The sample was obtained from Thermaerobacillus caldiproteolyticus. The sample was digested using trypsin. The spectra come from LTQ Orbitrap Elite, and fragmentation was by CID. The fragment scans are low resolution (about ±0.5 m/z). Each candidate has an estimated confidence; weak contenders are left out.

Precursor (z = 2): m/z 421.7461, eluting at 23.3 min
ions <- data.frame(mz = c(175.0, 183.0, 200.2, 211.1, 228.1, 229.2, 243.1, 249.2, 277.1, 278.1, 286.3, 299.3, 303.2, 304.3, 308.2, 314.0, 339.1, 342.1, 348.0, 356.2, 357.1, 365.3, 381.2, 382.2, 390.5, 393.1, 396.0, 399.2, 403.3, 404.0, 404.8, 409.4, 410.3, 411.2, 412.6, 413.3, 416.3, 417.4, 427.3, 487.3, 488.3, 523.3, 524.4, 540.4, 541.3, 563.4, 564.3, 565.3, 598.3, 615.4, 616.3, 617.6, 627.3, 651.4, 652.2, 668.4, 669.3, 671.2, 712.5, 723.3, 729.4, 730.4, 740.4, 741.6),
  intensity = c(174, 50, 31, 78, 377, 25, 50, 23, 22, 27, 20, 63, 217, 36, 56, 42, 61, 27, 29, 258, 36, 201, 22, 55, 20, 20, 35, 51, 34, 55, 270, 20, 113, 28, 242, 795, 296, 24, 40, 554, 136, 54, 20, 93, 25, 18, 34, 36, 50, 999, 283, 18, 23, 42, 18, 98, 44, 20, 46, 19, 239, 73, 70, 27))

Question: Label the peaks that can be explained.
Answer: y1 at 175.0, a2 at 200.2, b2-NH3 at 211.1, b2 at 228.1, y2 at 303.2, b3-NH3 at 339.1, b3 at 356.2, b3 13C at 357.1, y6++ at 365.3, b4-NH3 at 410.3, b4-NH3 13C at 411.2, parent-H2O++ at 412.6, y3 at 416.3, y3 13C at 417.4, b4 at 427.3, y4 at 487.3, y4 13C at 488.3, b5-NH3 at 523.3, b5-NH3 13C at 524.4, b5 at 540.4, b5 13C at 541.3, y5-NH3 at 598.3, y5 at 615.4, y5 13C at 616.3, b6-NH3 at 651.4, b6-NH3 13C at 652.2, b6 at 668.4, b6 13C at 669.3, y6 at 729.4, y6 13C at 730.4

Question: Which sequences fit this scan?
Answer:
* INQALQR (confidence 0.99)

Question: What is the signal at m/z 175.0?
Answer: The annotation at m/z 175.0 is y1, which stands for the last residue (R), charge 1+.

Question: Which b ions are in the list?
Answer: b2, b3, b4, b5 and b6.